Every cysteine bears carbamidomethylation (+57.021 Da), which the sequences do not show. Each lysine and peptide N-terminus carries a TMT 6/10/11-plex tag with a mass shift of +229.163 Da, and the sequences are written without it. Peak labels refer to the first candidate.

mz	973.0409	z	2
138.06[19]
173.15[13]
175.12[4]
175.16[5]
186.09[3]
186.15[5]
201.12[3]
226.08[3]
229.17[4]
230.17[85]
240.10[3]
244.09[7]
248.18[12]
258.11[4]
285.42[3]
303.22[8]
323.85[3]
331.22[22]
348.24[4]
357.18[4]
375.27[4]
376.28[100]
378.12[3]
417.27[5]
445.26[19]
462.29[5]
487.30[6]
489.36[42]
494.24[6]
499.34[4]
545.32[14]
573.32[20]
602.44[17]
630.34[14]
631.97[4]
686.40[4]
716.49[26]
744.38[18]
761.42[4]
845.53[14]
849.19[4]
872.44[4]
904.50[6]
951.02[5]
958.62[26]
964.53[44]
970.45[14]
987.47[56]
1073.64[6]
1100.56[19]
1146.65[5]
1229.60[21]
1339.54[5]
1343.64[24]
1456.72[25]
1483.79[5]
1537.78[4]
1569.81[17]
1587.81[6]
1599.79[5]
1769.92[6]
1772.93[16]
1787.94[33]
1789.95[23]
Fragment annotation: y1 at 376.28 | y2 at 489.36 | y3 at 602.44 | y4 at 716.49 | y5 at 845.53 | y6 at 958.62 | y7 at 1073.64 | b1 at 331.22 | b2 at 445.26 | b3 at 573.32 | b4 at 630.34 | b5 at 744.38 | b6 at 872.44 | b7 at 987.47 | b8 at 1100.56 | b9 at 1229.60 | b10 at 1343.64 | b11 at 1456.72 | b12 at 1569.81 | y11-NH3 at 1483.79 | b7-NH3 at 970.45 | a1 at 303.22 | a2 at 417.27 | a3 at 545.32 | p-NH3^2+ at 964.53 | int(QG) at 186.09 | int(QD) at 244.09 | int(QDL) at 357.18 | tag ion at 230.17
Proposed peptide: TNQGNQDLENLIK [99%]
Mods: only the fixed ones
Monoisotopic mass: 1944.0682 Da
Error: -0.5 ppm
Explained intensity: 73%
Cleavages seen: 12 of 12
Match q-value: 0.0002
Organism: Homo sapiens
Measured neutral mass: 1944.067 Da
Order not shown by the fragments: none

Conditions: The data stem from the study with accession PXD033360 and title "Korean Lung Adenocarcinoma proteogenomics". Organism of origin: Homo sapiens. Proteogenomic study of lung adenocarcinoma in never-smokers lacking EGFR and ALK alterations, integrating genome, transcriptome and TMT-based proteome and phosphoproteome of tumors and adjacent normal tissue. Tumors were classified into proliferation, immune, angiogenesis and metabolism subgroups with distinct outcomes. Each run is one high-pH fraction of a TMT 10-plex set mixing several patients' samples. Sample details: material: lung tissue; clinical group: never-smoker lung adenocarcinoma without EGFR or ALK alteration; extract: tryptic peptides, high-pH reversed-phase fraction, global proteome; fraction: 9. Proteolytic enzyme: trypsin. Instrument: Q Exactive; fragmentation: HCD.